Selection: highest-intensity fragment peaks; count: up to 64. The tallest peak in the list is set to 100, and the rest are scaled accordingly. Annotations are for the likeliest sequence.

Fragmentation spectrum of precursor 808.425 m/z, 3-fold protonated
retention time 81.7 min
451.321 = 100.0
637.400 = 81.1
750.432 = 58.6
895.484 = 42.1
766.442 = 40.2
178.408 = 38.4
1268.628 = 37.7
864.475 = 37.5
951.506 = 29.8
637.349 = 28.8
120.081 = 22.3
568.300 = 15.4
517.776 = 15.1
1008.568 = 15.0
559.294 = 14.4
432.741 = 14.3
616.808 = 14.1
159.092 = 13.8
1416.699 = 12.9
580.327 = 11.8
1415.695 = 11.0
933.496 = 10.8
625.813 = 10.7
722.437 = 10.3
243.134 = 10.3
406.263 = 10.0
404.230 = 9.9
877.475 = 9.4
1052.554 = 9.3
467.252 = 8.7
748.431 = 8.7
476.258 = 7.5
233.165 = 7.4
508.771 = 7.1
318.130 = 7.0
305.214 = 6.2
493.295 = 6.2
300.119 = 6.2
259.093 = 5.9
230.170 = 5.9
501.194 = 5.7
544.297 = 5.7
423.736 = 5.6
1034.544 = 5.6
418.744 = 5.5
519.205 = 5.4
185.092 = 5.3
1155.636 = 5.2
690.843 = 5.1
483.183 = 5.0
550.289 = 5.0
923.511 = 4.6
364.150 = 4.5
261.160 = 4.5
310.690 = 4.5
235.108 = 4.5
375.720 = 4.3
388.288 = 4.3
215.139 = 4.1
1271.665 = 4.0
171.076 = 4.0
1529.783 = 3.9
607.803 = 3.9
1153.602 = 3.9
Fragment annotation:
- 120.081: immonium F
- 159.092: immonium W
- 215.139: internal-LE-CO
- 233.165: internal-FL-CO
- 243.134: internal-LE
- 259.093: internal-EE
- 261.160: internal-FL
- 300.119: internal-TTD-H2O
- 305.214: intact tag
- 310.690: y2-NH3²⁺
- 318.130: internal-TTD
- 364.150: internal-TDF
- 406.263: b1
- 451.321: y1
- 493.295: b2
- 580.327: b3
- 637.349: b4
- 637.400: y2
- 722.437: a5
- 748.431: y3-H2O
- 750.432: b5
- 766.442: y3
- 864.475: b7
- 877.475: y4-H2O
- 895.484: y4
- 923.511: a8
- 933.496: b8-H2O
- 951.506: b8
- 1008.568: y5
- 1034.544: b9-H2O
- 1052.554: b9
- 1153.602: b10
- 1155.636: y6
- 1268.628: b11
- 1415.695: b12
- 1416.699: b12 iso1
Best candidate: (tmtpro)-TSSGLGGSTTDFLEEWK(tmtpro)
Probability: 0.99
Competing matches: none found
Elemental formula: C95[13C]14H169N21[15N]4O36
Share of listed intensity explained: 74%
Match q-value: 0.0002
Organism: Homo sapiens
Measured neutral mass: 2422.253 Da
Order taken from the database: none

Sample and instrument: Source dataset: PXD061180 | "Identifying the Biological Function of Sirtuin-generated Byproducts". The sample is from Homo sapiens. Sample conditions: strain: HCT116; material: cell lysate; extract: soluble fraction after 48-58 °C heat gradient; multiplexed treatments: water control, O-acetyl-ADP-ribose, ADP-ribose, nicotinamide, NAD, AMP (1 mM each). The enzyme used for digestion was trypsin. Mass spectrometer Orbitrap Fusion Lumos, fragmentation HCD.